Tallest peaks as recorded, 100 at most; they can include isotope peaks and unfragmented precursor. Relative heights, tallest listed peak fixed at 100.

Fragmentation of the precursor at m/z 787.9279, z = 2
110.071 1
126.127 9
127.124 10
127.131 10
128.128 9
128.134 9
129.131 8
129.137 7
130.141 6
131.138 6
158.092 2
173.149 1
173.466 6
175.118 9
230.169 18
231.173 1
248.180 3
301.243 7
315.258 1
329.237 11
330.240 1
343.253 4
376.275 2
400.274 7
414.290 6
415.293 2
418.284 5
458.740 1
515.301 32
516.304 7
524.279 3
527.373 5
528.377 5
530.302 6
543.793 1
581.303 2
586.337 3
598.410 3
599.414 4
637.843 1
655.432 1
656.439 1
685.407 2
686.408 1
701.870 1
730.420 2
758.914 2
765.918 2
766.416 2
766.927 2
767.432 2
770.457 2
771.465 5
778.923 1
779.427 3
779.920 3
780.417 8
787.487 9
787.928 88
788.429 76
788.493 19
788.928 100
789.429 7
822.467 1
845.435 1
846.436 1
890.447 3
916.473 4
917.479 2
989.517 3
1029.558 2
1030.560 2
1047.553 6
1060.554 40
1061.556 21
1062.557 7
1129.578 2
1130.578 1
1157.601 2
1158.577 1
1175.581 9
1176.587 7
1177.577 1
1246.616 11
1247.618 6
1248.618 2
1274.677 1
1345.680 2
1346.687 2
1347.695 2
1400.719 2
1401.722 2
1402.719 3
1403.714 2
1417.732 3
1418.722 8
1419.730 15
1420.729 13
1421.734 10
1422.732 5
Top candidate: [+229.1629]-VAN[+0.9840]AVC[+57.0215]ALGATAAR [99%]
Mods: a TMT 6/10/11-plex tag on the N-terminus, deamidation on N3 and carbamidomethylation on C6 | Molecular formula: C63[13C]4H116N19[15N]O21S | Monoisotopic mass: 1573.8449 Da | Error: -2.3 ppm | Neutral mass: 1573.841 Da | Order not fixed by the main ion series: G9-A13
Fragment annotation: reporter at 126.127; reporter at 127.124; reporter at 127.131; reporter at 128.128; reporter at 128.134; reporter at 129.131; reporter at 129.137; reporter at 130.141; reporter at 131.138; y1-NH3 at 158.092; y1 at 175.118; intact tag at 230.169; intact tag isotope at 231.173; a1 at 301.243; b1 at 329.237; b1 isotope at 330.240; b2 at 400.274; b3 at 515.301; b3 isotope at 516.304; b4 at 586.337; b5 at 685.407; b5 isotope at 686.408; y8 at 730.420; precursor-H2O²⁺ at 778.923; precursor-H2O²⁺ isotope at 779.427; precursor²⁺ at 787.928; precursor²⁺ isotope at 788.429; precursor²⁺ 2nd isotope at 788.928; precursor²⁺ 3rd isotope at 789.429; b6 at 845.435; b6 isotope at 846.436; y9 at 890.447; b7 at 916.473; b7 isotope at 917.479; y10 at 989.517; b8 at 1029.558; b8 isotope at 1030.560; y11 at 1060.554; y11 isotope at 1061.556; y11 2nd isotope at 1062.557; y12 at 1175.581; y12 isotope at 1176.587; y13 at 1246.616; y13 isotope at 1247.618; y13 2nd isotope at 1248.618

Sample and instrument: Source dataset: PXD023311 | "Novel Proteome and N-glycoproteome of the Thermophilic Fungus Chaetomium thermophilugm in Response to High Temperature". The specimen is from Thermochaetoides thermophila. The sample: strain: CGMCC 3.17990; material: mycelium; medium: CCM medium; time: 3 days growth; temperature: 30, 50 and 55 °C mixed in one TMT set; fraction: 10. Digestion was done with trypsin. Precursors were fragmented using HCD; instrument: Q Exactive Plus.